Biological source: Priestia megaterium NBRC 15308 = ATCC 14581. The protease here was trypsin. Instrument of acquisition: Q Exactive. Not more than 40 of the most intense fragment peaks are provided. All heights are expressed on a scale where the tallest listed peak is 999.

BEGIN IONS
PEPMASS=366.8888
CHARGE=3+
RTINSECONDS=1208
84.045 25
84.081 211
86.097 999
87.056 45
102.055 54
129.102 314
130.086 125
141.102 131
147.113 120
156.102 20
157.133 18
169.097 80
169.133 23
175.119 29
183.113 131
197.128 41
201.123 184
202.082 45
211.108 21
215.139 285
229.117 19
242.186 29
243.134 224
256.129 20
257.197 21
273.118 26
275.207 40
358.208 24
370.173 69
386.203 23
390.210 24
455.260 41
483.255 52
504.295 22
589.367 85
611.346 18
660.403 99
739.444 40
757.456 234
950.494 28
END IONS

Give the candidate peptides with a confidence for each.
IEVPASNIKK (confidence 99%)

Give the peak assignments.
84.045 -> immonium E-H2O, 84.081 -> immonium K-NH3, 86.097 -> immonium L/I, 87.056 -> immonium N, 102.055 -> immonium E, 129.102 -> y1-H2O, 130.086 -> y1-NH3, 141.102 -> internal PA-CO, 147.113 -> y1, 169.097 -> internal PA, 169.133 -> internal VP-CO, 197.128 -> internal VP, 201.123 -> internal EV-CO, 202.082 -> internal SN, 211.108 -> internal EV-H2O, 215.139 -> a2, 229.117 -> internal EV, 242.186 -> internal IK, 243.134 -> b2, 256.129 -> internal PAS, 257.197 -> y2-H2O, 273.118 -> internal ASN, 275.207 -> y2, 370.173 -> internal PASN, 386.203 -> internal ASNI, 483.255 -> internal PASNI, 589.367 -> y5, 660.403 -> y6, 739.444 -> y7-H2O, 757.456 -> y7

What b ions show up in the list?
b2.

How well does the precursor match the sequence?
m/z (calc) = 366.8888; error = +0.1 ppm.

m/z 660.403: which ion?
At m/z 660.403 the ion is y6, which denotes the last 6 residues (ASNIKK), charge 1+.